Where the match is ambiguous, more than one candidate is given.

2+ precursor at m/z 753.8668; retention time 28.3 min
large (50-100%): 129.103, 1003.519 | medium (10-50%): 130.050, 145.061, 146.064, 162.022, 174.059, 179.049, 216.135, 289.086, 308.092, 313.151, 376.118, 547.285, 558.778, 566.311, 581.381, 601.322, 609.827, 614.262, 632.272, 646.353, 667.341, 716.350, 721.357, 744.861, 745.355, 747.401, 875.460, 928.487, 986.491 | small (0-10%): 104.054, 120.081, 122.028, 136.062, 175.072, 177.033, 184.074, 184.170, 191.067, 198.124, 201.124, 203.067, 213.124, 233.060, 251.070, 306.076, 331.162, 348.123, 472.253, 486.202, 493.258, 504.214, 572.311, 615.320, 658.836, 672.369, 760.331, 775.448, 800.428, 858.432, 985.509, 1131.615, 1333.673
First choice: [+42.0106]-MDSKQQTVRLSDG
Posterior probability: 99%
Competing matches: none close
Mods: acetylation on the N-terminus
Molecular formula: C60H103N19O24S
Calculated mass: 1505.7144 Da
Backbone bonds with an ion: 12 of 12
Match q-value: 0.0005
Protein's organism: Mus musculus
Precursor neutral mass: 1505.719 Da
Residues whose order the peaks leave open: none
Peak assignments:
104.054 imm(M)
146.064 a1
174.059 b1
175.072 DS-28 internal
191.067 y2
198.124 SK-18 internal
201.124 TV internal
203.067 DS internal
216.135 SK internal
289.086 b2
313.151 DSK-18 internal
331.162 DSK internal
348.123 a3
376.118 b3
472.253 SKQQ internal
486.202 b4-18
493.258 y9-18^2+
504.214 b4
547.285 y5
558.778 b9^2+
566.311 y10^2+
609.827 y11^2+
614.262 b5-18
615.320 b10^2+
632.272 b5
646.353 y6
658.836 b11^2+
667.341 y12^2+
716.350 b12^2+
744.861 prec-18^2+
745.355 prec-17^2+
747.401 y7
760.331 b6
858.432 y8-17
875.460 y8
985.509 y9-18
986.491 y9-17
1003.519 y9
1131.615 y10
1333.673 y12

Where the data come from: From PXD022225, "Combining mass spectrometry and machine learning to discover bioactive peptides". Sample species: Mus musculus. Sample conditions: material: liver; strain: C57BL/KS; genotype: Lepr db/+; health: lean control; time: age 15 weeks. Digestion enzyme: none used. Fragmentation type: HCD.